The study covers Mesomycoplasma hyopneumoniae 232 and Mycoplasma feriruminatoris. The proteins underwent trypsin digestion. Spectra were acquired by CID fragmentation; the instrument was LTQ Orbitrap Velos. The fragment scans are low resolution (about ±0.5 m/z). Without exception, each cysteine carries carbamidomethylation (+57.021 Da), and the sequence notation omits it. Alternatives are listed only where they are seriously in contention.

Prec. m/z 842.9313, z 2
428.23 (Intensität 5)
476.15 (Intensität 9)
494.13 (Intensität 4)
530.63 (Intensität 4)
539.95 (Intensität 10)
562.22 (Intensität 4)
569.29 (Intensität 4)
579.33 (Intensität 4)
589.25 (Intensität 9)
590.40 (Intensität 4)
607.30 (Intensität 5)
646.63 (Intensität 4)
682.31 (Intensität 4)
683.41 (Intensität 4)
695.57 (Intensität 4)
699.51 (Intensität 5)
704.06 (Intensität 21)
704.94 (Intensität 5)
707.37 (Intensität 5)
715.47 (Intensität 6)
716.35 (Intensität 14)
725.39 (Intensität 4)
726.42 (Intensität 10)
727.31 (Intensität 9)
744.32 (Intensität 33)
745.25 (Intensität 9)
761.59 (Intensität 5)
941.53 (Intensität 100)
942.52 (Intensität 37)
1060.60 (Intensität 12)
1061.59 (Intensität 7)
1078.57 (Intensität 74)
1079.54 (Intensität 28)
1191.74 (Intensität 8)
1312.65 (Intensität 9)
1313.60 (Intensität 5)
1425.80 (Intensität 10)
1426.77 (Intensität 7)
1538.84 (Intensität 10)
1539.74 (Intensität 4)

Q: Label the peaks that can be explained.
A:
- y6, 715.47
- y8 +PE, 941.53
- y9 +H, 1078.57
- y9^2, 539.95
- y10 +I, 1191.74
- y12^2 +NT, 704.06
- y13^2 +D, 761.59
- b4, 494.13
- b5 +I, 607.30
- b6 +H, 744.32
- b11, 1312.65
- b12 +I, 1425.80
- b13 +L, 1538.84
- y9-H2O, 1060.60
- b4-H2O, 476.15
- b5-H2O, 589.25
- b6-H2O, 726.42
- a5, 579.33
- a6, 716.35
- b6 13C, 745.25
- y8 13C, 942.52
- y9 13C, 1079.54
- b11 13C, 1313.60
- b12 13C, 1426.77
- b13 13C, 1539.74

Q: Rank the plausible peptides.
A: YDNTIHPENVEILK
Confidence: very strong, 99%

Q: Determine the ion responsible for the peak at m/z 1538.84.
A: m/z: 1538.84 | Ion: b13 | Description: the first 13 residues (YDNTIHPENVEIL), charge 1+

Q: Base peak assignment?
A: At m/z 941.53: y8, corresponding to the last 8 residues (PENVEILK), charge 1+.